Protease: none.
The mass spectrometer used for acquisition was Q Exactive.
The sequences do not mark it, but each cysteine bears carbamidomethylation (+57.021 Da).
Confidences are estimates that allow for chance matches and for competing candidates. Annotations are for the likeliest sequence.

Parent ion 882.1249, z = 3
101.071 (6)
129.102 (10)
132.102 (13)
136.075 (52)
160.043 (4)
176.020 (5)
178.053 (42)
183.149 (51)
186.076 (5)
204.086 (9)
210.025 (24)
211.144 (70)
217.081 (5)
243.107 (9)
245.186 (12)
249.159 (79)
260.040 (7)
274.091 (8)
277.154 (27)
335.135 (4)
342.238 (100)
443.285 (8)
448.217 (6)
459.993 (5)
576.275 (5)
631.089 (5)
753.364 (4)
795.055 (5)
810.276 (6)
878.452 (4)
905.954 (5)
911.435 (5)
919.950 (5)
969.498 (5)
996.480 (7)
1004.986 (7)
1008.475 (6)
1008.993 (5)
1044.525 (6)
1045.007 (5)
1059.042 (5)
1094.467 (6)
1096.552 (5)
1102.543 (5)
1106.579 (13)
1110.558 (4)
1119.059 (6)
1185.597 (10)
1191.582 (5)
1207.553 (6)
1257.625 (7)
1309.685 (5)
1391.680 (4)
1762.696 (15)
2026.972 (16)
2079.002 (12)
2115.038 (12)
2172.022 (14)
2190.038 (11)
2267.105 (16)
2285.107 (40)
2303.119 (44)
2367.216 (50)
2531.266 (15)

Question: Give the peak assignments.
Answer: 132.102 y1 +L | 245.186 y2 +L | 342.238 y3 +P | 443.285 y4 +T | 2531.266 y22 | 277.154 b2 +IY | 448.217 b4 +GN | 576.275 b5 +Q | 1094.467 b10 | 1207.553 b11 +L | 2115.038 b18 | 2303.119 b20 +ST | 1257.625 y22-NH3++ | 2285.107 b20-H2O | 1191.582 b21-H2O++ | 249.159 a2 | 183.149 int(PL-CO) | 211.144 int(PL) | 217.081 int(DT) | 243.107 int(NQ) | 335.135 int(YGN) | 101.071 imm Q | 136.075 imm Y

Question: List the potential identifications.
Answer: IYGNQDTSSQLKKFYNQVSTPLL
Match probability: 0.99

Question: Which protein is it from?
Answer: Inter-alpha-trypsin inhibitor heavy chain H2 (ITIH2, P19823), residues 476 to 498.

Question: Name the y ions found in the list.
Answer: y1, y2, y3, y4 and y22.

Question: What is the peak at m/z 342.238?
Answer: What appears at m/z 342.238 is y3, namely the last 3 residues (PLL), charge 1+.

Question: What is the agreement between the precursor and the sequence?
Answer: Taking 882.1254 as the calculated m/z, the error equals -0.6 ppm.